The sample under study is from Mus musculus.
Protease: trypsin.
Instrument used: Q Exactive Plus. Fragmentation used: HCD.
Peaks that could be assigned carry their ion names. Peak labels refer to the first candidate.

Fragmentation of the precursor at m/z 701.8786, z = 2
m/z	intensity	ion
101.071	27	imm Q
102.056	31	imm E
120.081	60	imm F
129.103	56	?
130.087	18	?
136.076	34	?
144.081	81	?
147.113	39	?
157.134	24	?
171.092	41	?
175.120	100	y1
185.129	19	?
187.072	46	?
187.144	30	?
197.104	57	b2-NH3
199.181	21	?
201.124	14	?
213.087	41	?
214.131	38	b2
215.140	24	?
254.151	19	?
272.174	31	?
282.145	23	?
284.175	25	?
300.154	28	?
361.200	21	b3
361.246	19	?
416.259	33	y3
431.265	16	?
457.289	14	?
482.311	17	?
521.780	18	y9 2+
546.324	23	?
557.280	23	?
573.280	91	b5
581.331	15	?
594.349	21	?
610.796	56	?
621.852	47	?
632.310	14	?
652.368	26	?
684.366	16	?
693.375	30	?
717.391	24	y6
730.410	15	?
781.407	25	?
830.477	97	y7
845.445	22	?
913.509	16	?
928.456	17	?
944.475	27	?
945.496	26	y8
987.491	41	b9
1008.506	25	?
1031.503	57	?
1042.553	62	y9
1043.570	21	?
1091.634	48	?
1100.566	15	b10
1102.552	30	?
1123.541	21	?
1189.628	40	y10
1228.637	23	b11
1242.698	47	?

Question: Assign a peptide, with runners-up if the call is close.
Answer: GRFPDLTAELQR (prob. 0.99)

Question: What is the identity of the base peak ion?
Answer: It is y1 at m/z 175.120: the last residue (R), charge 1+.

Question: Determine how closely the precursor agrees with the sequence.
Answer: Since the calculated m/z is 701.8755, the error works out to +4.4 ppm.

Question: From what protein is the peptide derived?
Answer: DNA mismatch repair protein Msh6 (Msh6, P54276), residues 897 to 908.